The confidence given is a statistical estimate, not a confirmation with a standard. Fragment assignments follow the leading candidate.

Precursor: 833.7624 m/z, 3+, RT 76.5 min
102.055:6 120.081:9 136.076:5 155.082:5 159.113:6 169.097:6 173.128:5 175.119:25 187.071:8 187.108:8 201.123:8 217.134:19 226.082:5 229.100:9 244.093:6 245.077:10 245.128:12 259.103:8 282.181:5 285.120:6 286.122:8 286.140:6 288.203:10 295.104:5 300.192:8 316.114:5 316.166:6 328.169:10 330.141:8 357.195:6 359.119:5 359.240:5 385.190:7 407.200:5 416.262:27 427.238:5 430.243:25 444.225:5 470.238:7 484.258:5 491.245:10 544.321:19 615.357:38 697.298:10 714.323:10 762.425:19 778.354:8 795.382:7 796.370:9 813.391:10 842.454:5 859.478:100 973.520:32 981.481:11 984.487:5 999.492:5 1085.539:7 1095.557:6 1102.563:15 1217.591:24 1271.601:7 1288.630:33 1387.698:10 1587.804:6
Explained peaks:
175.119 → y1 +R
288.203 → y2 +L
359.240 → y3 +A
416.262 → y4 +G
544.321 → y5 +Q
615.357 → y6 +A
762.425 → y7 +F
859.478 → y8 +P
430.243 → y8²⁺
973.520 → y9 +N
1102.563 → y10 +E
1217.591 → y11 +D
1288.630 → y12 +A
1387.698 → y13 +V
1587.804 → y15 +SL
187.108 → b2 +VS
714.323 → b8
813.391 → b9 +V
999.492 → b11 +VS
842.454 → y8-NH3
1085.539 → y10-NH3
1271.601 → y12-NH3
169.097 → b2-H2O
697.298 → b8-NH3
795.382 → b9-H2O
796.370 → b9-NH3
981.481 → b11-H2O
1095.557 → b12-NH3
159.113 → a2
155.082 → internal GP
173.128 → internal SL-CO
187.071 → internal AD
201.123 → internal SL
217.134 → internal PF-CO
226.082 → internal EN-H2O
229.100 → internal PM
244.093 → internal EN
245.077 → internal DE
245.128 → internal PF
259.103 → internal SNG
282.181 → internal VSL-H2O
286.122 → internal GPM
286.140 → internal VAD
300.192 → internal VSL
316.114 → internal ADE
316.166 → internal PFA
328.169 → internal PMV
330.141 → internal SNGA
359.119 → internal DEN
385.190 → internal GPMV
427.238 → internal PMVV
444.225 → internal PFAQ
102.055 → immonium E
120.081 → immonium F
Peptide call: VSNGAGPMVVSLVADENPFAQGALR (confidence 99%)
PTMs: none
Elemental formula: C108H175N31O35S
Monoisotopic mass: 2498.2588 Da
Explained intensity: 92%
Cleavages seen: 18 of 24
Protein: Gelsolin (GSN, Q28372)
Location: 252-276
Species: Equus caballus
Observed mass: 2498.265 Da
Order taken from the database: V1-S2, N3-M8

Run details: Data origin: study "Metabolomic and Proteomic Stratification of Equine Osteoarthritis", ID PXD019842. The sample analysed here came from Equus caballus. Sample details: material: synovial fluid; extract: ProteoMiner depleted. Digestion enzyme: trypsin. The peptides were measured on Q Exactive.